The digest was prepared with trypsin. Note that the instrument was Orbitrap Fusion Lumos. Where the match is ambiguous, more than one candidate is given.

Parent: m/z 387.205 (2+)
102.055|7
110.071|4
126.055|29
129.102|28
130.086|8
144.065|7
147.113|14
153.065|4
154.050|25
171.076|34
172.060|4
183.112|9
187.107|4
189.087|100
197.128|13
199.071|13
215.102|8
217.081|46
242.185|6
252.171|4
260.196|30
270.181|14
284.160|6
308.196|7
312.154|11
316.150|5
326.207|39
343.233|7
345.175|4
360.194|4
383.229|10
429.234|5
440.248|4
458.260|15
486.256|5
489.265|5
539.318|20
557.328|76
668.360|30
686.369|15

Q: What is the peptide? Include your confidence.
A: SEVPDVK (95%)

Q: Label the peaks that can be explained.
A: 102.055 -> imm E, 129.102 -> y1-H2O, 130.086 -> y1-NH3, 147.113 -> y1, 187.107 -> internal DV-CO, 189.087 -> a2, 197.128 -> internal VP, 199.071 -> b2-H2O, 215.102 -> internal DV, 217.081 -> b2, 312.154 -> internal VPD, 316.150 -> b3, 440.248 -> y4-H2O, 458.260 -> y4, 539.318 -> y5-H2O, 557.328 -> y5, 668.360 -> y6-H2O, 686.369 -> y6

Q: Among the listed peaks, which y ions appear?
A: y1, y4, y5 and y6.

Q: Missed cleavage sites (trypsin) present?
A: Zero missed sites.

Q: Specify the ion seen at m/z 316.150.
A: m/z 316.150 = b3; the first 3 residues (SEV), charge 1+.

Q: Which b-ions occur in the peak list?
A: b2 and b3.